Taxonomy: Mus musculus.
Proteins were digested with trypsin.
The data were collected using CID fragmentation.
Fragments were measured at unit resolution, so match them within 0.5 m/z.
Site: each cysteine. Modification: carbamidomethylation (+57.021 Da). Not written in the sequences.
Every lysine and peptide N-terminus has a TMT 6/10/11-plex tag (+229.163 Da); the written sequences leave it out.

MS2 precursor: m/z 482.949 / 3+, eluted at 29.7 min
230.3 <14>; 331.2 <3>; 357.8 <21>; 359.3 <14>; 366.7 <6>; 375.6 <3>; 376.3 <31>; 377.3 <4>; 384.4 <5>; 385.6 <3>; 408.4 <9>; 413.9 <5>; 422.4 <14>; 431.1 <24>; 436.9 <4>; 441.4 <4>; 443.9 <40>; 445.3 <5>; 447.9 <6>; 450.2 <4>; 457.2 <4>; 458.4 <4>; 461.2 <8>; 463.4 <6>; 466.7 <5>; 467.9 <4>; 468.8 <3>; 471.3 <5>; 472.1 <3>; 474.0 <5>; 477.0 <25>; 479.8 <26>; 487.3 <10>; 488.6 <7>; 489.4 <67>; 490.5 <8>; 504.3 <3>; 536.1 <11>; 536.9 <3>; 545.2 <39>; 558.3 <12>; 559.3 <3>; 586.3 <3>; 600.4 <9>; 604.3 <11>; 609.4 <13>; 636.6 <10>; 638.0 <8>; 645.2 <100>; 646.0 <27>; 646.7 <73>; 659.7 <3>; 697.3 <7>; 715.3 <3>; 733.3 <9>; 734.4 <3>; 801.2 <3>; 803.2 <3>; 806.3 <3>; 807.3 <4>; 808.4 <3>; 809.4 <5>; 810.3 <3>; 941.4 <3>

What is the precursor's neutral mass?
1445.825 Da, calculated as (m/z − 1.00728) × 3.

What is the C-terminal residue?
K = lysine.

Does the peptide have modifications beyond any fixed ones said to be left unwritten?
None.

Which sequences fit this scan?
EQAREDLK (prob. 99%)

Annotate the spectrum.
489.4 -> y2, 545.2 -> y7++, 376.3 -> y1, 479.8 -> b6++, 477.0 -> precursor-H2O+++, 357.8 -> b4++, 422.4 -> b5++, 359.3 -> b1, 558.3 -> b3, 604.3 -> y3, 487.3 -> b2, 490.5 -> y2 13C, 445.3 -> y5++, 377.3 -> y1 13C, 331.2 -> a1, 559.3 -> b3 13C

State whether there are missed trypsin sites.
1, on the C-terminal side of R4.